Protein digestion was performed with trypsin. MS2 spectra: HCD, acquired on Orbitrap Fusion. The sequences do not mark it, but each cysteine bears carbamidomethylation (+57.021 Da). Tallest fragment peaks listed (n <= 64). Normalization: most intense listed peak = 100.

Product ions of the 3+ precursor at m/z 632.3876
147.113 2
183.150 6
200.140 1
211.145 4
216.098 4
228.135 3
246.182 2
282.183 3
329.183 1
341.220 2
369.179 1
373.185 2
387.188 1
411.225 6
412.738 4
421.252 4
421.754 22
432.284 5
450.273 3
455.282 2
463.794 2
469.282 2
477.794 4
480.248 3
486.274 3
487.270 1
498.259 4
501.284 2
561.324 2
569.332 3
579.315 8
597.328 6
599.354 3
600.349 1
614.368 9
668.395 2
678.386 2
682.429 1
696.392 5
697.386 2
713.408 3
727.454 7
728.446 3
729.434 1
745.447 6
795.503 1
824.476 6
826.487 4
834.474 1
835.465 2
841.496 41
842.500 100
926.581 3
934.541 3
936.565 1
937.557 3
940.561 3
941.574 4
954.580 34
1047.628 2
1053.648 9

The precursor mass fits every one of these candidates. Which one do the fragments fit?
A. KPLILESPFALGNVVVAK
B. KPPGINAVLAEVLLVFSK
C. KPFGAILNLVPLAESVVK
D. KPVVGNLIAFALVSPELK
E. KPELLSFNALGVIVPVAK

Answer: C, KPFGAILNLVPLAESVVK.

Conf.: confident
Fragment annotation:
147.113: y1
246.182: y2
432.284: y4
561.324: y5
745.447: y7
842.500: y8
421.754: y8^2
941.574: y9
501.284: b5
614.368: b6
727.454: b7
841.496: b8
421.252: b8^2
954.580: b9
477.794: b9^2
1053.648: b10
824.476: b8-NH3
412.738: b8-NH3^2
936.565: b9-H2O
937.557: b9-NH3
469.282: b9-NH3^2
926.581: a9
183.150: internal PL-CO
200.140: internal LN-CO
211.145: internal PL
228.135: internal LN
282.183: internal PLA
341.220: internal ILN
387.188: internal AESV
411.225: internal PLAE
486.274: internal PFGAI
498.259: internal PLAES
597.328: internal PLAESV
599.354: internal PFGAIL